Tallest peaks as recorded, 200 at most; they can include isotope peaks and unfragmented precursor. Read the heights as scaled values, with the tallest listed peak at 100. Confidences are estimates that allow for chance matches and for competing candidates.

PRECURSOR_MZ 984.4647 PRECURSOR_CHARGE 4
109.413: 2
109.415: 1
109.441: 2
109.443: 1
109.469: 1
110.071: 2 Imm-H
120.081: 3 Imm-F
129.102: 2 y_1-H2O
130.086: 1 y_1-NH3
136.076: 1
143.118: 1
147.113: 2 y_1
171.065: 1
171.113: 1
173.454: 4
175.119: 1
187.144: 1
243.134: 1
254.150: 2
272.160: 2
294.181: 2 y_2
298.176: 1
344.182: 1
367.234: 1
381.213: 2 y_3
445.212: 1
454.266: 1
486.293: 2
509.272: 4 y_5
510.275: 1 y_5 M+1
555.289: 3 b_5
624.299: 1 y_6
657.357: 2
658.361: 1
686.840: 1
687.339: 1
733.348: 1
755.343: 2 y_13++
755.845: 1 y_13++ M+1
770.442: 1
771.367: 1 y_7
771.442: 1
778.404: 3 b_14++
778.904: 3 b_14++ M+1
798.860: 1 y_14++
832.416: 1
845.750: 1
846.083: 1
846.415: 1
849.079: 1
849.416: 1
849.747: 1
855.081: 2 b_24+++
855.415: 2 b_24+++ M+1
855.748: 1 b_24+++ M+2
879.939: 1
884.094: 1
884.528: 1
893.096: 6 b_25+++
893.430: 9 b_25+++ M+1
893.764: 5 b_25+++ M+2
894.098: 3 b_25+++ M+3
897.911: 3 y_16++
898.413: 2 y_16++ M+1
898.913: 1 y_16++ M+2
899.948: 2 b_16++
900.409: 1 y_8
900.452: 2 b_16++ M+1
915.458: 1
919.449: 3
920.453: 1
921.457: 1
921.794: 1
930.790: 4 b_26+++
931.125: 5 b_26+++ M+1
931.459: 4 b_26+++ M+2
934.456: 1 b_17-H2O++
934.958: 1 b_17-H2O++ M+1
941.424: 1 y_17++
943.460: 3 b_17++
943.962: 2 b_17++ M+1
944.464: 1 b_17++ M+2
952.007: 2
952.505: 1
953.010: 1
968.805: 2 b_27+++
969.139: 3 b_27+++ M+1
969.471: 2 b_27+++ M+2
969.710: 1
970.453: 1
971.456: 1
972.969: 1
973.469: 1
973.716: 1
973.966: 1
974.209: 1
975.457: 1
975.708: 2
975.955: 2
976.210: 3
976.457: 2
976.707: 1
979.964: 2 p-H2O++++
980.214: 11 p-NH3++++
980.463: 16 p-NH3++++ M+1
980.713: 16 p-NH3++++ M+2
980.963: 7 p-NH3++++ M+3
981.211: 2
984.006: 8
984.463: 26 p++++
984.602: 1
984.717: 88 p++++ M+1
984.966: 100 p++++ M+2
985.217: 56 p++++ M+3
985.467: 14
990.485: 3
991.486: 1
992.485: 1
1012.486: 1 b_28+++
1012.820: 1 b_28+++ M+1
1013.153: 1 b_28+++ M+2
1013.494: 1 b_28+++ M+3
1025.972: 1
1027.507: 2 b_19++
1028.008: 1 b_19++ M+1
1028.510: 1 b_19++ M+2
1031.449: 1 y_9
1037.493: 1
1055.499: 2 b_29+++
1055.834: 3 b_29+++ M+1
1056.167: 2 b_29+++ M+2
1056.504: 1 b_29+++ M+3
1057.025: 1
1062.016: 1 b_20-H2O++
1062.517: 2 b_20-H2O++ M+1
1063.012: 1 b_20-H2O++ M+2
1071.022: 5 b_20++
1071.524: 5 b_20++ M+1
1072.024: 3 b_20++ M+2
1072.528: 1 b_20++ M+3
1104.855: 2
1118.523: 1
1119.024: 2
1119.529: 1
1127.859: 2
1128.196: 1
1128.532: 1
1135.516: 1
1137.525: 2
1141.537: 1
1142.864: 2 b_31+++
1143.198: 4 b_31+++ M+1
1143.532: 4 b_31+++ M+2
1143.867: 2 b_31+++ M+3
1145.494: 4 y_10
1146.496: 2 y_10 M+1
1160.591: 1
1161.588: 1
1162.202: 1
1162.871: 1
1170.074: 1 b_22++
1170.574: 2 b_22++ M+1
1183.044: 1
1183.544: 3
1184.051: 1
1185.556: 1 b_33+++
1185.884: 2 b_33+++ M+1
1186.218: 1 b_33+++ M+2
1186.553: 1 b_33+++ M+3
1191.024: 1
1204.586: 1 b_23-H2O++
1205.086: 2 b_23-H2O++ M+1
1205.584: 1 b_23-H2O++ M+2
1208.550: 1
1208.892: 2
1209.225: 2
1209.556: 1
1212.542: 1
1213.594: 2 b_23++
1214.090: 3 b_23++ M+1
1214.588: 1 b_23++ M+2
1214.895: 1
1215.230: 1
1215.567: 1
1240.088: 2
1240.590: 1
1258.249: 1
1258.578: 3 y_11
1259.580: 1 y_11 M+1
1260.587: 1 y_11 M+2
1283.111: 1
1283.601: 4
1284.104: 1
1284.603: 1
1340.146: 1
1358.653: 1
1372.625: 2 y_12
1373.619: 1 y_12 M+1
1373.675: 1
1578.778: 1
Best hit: RPSVDGFLANLRNDNESPASPTSHNINMEFDGASFK
Estimated confidence: high, 99%
PTMs: none; Molecular formula: C168H256N50O58S; Calculated monoisotopic mass: 3933.8340 Da; Precursor error: -1.1 ppm; Intensity explained: 76%; Cleavages seen: 19 of 35; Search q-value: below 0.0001; Species: Sulfurospirillum multivorans; Precursor neutral mass: 3933.830 Da; Order taken from the database: R1-D5, G6-D14, N15-E16, P18-A19, P21-T22, G32-A33
Likely also present: TPVM(+15.99)YNDFVIIGNPELK, charge 2, m/z 983.50; its peaks: 298.176: b_3, 445.212: b_4, 486.293: y_4, 657.357: y_6, 770.442: y_7

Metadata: Organisms in this study: Sulfurospirillum multivorans and Sulfurospirillum cavolei NBRC 109482. Recorded for this sample: material: cells; extract: crude extract, short SDS gel cleanup. Digestion of the proteins employed trypsin. MS/MS on Orbitrap Fusion, fragmentation by HCD.